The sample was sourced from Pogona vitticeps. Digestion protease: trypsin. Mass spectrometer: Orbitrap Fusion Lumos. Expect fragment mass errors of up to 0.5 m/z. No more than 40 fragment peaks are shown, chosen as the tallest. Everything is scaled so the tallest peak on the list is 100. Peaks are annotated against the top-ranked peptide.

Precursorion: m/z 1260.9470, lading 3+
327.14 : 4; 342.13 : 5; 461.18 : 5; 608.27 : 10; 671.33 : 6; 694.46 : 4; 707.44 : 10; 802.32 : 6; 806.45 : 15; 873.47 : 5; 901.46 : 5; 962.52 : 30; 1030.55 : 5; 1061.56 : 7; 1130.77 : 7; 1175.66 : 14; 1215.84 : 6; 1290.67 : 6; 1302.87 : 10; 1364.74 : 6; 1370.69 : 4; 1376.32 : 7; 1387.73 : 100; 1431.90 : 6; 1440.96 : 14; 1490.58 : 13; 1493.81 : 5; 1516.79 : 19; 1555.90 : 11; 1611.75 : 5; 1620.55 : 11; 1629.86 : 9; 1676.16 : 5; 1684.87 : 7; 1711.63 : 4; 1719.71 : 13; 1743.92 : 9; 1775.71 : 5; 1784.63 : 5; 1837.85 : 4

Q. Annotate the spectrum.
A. 461.18 -> y4, 608.27 -> y5, 707.44 -> y6, 806.45 -> y7, 962.52 -> y9, 1061.56 -> y10, 1175.66 -> y11, 1290.67 -> y12, 1387.73 -> y13, 694.46 -> y13(2+), 1516.79 -> y14, 1629.86 -> y15, 1743.92 -> y16, 1130.77 -> y21(2+), 1215.84 -> y23(2+), 1302.87 -> y25(2+), 1376.32 -> y26(2+), 1440.96 -> y27(2+), 1490.58 -> y28(2+), 1555.90 -> y29(2+), 1620.55 -> y30(2+), 1684.87 -> y31(2+), 1784.63 -> y33(2+), 342.13 -> b3, 671.33 -> b6, 802.32 -> b7, 901.46 -> b8, 1030.55 -> b9, 1837.85 -> b17, 1370.69 -> y13-17, 1431.90 -> y27-18(2+), 873.47 -> a8, 1493.81 -> a14

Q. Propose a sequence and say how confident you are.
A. NVQAEEMVEFSSGLKGMSLNLEPDNVGVVVFGNDR - 0.99

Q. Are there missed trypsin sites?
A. The sequence shows 1: after K15.

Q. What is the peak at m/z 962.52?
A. m/z 962.52: y9, the last 9 residues (GVVVFGNDR), charge 1+.

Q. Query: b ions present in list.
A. b3, b6, b7, b8, b9 and b17.